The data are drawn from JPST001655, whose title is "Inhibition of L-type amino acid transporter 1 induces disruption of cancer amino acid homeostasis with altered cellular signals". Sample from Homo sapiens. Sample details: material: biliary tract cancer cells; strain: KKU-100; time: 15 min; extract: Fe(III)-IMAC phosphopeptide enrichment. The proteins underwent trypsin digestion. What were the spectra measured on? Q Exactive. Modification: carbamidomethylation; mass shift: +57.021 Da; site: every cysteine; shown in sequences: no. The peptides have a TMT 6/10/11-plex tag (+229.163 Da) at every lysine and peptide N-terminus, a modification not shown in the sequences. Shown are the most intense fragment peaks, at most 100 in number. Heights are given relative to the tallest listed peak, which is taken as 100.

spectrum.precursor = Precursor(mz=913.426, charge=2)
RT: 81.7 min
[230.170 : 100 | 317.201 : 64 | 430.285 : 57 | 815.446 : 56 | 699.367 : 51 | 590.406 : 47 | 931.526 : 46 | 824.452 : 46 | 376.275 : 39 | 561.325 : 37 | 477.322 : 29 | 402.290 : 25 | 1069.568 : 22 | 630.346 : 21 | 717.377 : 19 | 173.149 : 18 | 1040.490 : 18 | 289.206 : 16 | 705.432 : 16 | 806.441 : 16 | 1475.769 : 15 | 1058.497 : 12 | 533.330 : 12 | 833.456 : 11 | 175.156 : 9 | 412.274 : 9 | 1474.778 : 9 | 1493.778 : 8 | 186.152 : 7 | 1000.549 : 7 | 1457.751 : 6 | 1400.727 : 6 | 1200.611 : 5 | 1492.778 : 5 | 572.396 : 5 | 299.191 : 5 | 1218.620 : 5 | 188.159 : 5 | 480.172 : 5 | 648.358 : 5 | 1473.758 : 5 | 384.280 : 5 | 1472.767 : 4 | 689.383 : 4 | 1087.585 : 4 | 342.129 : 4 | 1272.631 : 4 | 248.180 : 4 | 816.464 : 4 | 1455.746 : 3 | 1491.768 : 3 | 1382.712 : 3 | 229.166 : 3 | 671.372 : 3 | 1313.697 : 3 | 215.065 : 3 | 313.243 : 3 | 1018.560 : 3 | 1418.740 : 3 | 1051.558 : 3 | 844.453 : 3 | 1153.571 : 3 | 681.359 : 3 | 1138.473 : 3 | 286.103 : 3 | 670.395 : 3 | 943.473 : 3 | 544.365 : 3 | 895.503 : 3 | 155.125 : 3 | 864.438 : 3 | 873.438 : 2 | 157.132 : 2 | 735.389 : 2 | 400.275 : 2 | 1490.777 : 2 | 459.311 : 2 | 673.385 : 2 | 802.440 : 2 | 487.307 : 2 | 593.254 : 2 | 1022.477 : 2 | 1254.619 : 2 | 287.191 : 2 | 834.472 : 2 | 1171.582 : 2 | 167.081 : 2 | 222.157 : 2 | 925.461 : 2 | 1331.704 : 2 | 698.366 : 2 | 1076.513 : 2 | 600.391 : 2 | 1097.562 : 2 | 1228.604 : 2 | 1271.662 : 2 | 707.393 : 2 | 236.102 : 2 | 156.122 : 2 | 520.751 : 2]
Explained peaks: 230.17 -> tag ion, 317.20 -> b1, 430.29 -> b2, 590.41 -> y3, 931.53 -> y6, 376.28 -> y1, 561.33 -> b3, 477.32 -> y2, 402.29 -> a2, 630.35 -> b4-H3PO4, 289.21 -> a1, 705.43 -> y4, 533.33 -> a3, 412.27 -> b2-H2O, 1000.55 -> y7-H3PO4, 572.40 -> y3-H2O, 342.13 -> internal PED, 816.46 -> y5-H2O, 1138.47 -> b8-H3PO4, 864.44 -> precursor-H3PO4++, 459.31 -> y2-H2O, 834.47 -> y5
Best hit: SLMS[Phospho]S[Phospho]PEDLTK (prob. 0.99)
PTMs: phosphorylation on S4 and phosphorylation on S5
Cleavages seen: 9 of 10
Taxon: Homo sapiens
Neutral mass: 1824.837 Da
Order not shown by the fragments: none